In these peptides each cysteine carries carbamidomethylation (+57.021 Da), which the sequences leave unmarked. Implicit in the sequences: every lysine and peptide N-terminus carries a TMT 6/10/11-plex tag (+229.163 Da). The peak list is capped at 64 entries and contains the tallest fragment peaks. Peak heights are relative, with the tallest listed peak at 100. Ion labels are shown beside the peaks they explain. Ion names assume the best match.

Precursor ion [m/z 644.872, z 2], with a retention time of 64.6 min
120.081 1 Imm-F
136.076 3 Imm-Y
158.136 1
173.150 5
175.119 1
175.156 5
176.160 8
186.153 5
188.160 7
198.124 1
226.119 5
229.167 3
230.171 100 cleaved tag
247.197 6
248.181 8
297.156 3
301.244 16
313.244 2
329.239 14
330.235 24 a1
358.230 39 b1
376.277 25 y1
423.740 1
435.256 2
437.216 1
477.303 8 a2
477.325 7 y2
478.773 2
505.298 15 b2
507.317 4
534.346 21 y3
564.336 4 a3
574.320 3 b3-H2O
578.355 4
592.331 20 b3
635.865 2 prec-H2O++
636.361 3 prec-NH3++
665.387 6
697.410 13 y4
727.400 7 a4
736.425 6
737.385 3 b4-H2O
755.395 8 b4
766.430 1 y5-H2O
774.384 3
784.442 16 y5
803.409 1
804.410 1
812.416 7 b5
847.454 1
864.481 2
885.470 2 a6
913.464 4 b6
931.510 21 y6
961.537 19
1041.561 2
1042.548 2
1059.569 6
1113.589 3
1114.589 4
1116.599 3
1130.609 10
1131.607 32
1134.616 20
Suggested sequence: QFSYGTK
How sure: near certain
Chemical formula: C54[13C]8H95N11[15N]2O16; Calculated mass: 1287.7229 Da; Cleavages seen: 6 of 6; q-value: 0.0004; Source protein: Sorting and assembly machinery component 50 homolog (Samm50, Q8BGH2); Protein positions: 162-168; Species: Mus musculus; Precursor neutral mass: 1287.729 Da

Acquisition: The sample analysed here came from Mus musculus. The sample: material: spinal cord, Triton X-100 insoluble fraction; extract: 0.5% Triton X-100 insoluble fraction. The enzyme used for digestion was trypsin. Note that the instrument was Orbitrap Fusion Lumos.